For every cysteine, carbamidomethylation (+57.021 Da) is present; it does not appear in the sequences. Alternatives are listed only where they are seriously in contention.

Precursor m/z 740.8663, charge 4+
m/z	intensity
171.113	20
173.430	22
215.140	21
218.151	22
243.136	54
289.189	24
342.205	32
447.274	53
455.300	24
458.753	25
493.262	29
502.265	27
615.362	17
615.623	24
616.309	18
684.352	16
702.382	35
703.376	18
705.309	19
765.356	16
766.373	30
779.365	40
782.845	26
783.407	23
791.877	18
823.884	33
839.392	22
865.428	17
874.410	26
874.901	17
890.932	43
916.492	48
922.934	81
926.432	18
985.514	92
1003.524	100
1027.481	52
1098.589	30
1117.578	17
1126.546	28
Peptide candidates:
  (+26.02)-VLAHPASVDSIPTSANQEDHVSM(+15.99)GSVAAK	less likely, 35%
  something else	more likely than not, 65%
Neutral mass: 2959.436 Da
Marked peaks: y2 = 218.151 | y3 = 289.189 | y8 = 766.373 | y16++ = 823.884 | y17++ = 874.410 | y18++ = 922.934 | y18+++ = 615.623 | b4 = 447.274 | b6 = 615.362 | b7 = 702.382 | b9 = 916.492 | b9++ = 458.753 | b10 = 1003.524 | b10++ = 502.265 | y16-CH4SO++ = 791.877 | y18-CH4SO++ = 890.932 | b10-H2O = 985.514 | b10-H2O++ = 493.262 | b11-H2O = 1098.589 | internal VA = 171.113

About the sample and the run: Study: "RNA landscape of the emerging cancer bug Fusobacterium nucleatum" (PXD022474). Sample organism: Fusobacterium nucleatum subsp. nucleatum ATCC 23726. Recorded for this sample: strain: ATCC 23726. Cleaved with trypsin. MS2 spectra: HCD, acquired on Orbitrap Fusion.